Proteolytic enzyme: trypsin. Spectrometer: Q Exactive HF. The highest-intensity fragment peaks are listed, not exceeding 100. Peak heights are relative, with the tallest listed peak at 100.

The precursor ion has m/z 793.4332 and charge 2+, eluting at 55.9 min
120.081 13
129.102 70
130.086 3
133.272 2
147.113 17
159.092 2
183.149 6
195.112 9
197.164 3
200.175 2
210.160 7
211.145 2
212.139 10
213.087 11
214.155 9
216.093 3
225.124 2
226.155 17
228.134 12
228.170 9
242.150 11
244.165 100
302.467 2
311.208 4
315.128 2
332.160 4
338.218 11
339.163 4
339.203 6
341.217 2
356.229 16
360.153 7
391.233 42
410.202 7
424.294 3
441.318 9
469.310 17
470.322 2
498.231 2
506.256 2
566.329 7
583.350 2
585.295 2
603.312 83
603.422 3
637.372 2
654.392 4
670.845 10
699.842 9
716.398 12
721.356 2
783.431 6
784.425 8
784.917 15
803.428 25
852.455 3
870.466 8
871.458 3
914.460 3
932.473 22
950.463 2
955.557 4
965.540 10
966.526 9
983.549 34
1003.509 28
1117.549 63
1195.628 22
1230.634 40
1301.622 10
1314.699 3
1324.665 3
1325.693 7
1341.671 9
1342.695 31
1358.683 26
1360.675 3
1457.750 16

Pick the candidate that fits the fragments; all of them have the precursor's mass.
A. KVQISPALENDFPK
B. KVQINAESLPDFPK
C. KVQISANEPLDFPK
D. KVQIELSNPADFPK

It's B: KVQINAESLPDFPK.

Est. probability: 99%
Explained peaks: y2 = 244.17, y5 = 603.31, y1-H2O = 129.10, y10 = 1117.55, y3 = 391.23, y11 = 1230.63, b9 = 983.55, b12 = 1342.70, y9 = 1003.51, y12 = 1358.68, y7 = 803.43, b11 = 1195.63, y8 = 932.47, y2-H2O = 226.16, b4 = 469.31, y1 = 147.11, b3 = 356.23, y13 = 1457.75, precursor-NH3^2+ = 784.92, immonium F = 120.08, y6 = 716.40, int. VQ = 228.13, int. QI = 242.15, b3-H2O = 338.22, int. PD = 213.09, y12-H2O^2+ = 670.85, b9-H2O = 965.54, a4 = 441.32, y12-NH3 = 1341.67, int. QI-CO = 214.16, b9-NH3 = 966.53, b2 = 228.17, precursor-H2O^2+ = 784.43, b8 = 870.47, int. PDF = 360.15, b5-NH3 = 566.33, b2-H2O = 210.16, b7 = 783.43, b3-NH3 = 339.20, a9 = 955.56, b6 = 654.39, y8-H2O = 914.46, a12 = 1314.70, y1-NH3 = 130.09, b8-H2O = 852.46, int. VQI = 341.22, b5 = 583.35, y4 = 506.26, int. NAE = 315.13, b2-NH3 = 211.15, a2 = 200.18